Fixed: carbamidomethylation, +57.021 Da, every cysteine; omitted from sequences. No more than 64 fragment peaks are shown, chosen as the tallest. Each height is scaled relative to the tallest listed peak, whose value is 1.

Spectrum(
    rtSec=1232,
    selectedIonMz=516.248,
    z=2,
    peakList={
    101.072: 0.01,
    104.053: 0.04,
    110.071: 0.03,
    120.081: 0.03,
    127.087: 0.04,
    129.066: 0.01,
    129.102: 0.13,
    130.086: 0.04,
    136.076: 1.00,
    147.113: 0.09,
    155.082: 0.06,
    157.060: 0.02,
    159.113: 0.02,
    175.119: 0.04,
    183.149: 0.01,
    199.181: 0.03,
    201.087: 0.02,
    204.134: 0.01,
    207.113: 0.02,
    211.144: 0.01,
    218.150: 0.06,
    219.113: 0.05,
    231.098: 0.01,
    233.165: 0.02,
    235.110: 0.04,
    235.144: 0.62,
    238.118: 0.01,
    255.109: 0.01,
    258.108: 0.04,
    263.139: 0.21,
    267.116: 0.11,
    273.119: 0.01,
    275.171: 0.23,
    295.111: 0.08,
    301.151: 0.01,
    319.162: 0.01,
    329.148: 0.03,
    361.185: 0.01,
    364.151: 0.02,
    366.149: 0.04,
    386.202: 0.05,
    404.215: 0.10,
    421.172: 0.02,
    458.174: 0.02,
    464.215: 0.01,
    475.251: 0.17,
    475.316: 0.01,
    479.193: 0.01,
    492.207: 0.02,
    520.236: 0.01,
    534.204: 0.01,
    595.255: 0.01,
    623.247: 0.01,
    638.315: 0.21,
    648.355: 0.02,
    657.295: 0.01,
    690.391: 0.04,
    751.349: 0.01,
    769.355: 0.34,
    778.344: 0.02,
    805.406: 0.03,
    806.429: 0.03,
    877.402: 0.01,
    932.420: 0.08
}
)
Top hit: VYMYAEGAK (prob. 0.99)
Modified residues: none | Calculated mass: 1030.4794 Da | Cleavages seen: 8 of 8 | Taxon: Chlamydomonas reinhardtii
Peaks accounted for: int(GA-CO) at 101.072, imm. M at 104.053, int(GA) at 129.066, y1-H2O at 129.102, y1-NH3 at 130.086, imm. Y at 136.076, y1 at 147.113, int(AE) at 201.087, y2 at 218.150, a2 at 235.144, int(AEG) at 258.108, b2 at 263.139, int(YM-CO) at 267.116, y3 at 275.171, int(YM) at 295.111, int(AEGA) at 329.148, int(YAE) at 364.151, int(MYA) at 366.149, y4-H2O at 386.202, y4 at 404.215, int(YAEG) at 421.172, int(YMY) at 458.174, y5 at 475.251, y6 at 638.315, y7-H2O at 751.349, y7 at 769.355, y8 at 932.420

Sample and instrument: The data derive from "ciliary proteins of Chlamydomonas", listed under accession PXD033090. Source species: Chlamydomonas reinhardtii. Experimental condition: strain: 21gr (CC-1690, mt+); genotype: wild type; material: cilia. Cleaved with trypsin. Recorded with HCD fragmentation (instrument: Q Exactive HF).